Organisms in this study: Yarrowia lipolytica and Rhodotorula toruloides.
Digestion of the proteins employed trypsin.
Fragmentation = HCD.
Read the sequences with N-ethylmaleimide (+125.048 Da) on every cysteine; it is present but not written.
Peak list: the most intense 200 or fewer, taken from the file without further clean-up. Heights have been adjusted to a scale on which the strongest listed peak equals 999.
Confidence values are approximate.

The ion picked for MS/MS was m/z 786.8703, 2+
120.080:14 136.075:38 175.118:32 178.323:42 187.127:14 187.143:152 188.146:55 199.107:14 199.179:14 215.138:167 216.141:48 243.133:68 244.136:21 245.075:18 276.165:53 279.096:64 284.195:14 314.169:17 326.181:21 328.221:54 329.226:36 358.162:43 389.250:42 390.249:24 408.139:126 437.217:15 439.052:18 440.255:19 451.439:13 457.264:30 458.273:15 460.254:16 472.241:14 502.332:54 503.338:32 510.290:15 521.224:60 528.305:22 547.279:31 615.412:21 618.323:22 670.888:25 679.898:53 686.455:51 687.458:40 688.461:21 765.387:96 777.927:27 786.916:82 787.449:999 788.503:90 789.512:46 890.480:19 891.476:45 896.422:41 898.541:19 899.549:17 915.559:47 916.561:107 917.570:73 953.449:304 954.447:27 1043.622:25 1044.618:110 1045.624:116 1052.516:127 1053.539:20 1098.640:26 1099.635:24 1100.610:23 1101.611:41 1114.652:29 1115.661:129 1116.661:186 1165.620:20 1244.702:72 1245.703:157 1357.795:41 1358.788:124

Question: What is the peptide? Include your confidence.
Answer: YDELVGMFASGGAAGK, 99%

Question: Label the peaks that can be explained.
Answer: y6 = 460.254; y7 = 547.279; y8 = 618.323; y9 = 765.387; y10 = 896.422; y11 = 953.449; y12 = 1052.516; y13 = 1165.620; b2 = 279.096; b3 = 408.139; b4 = 521.224; int DEL = 358.162; Imm-F = 120.080; Imm-Y = 136.075; y11 M+1 = 954.447
Apparently also in the isolation window: TILEAQQTAILLTR, 2+, precursor 785.96. Ions: y1 = 175.118; b2 = 215.138; y2 = 276.165; b3 = 328.221; y3 = 389.250; b4 = 457.264; y4 = 502.332; b5 = 528.305; y5 = 615.412; y6 = 686.455; y8 = 915.559; y9 = 1043.622; y10 = 1114.652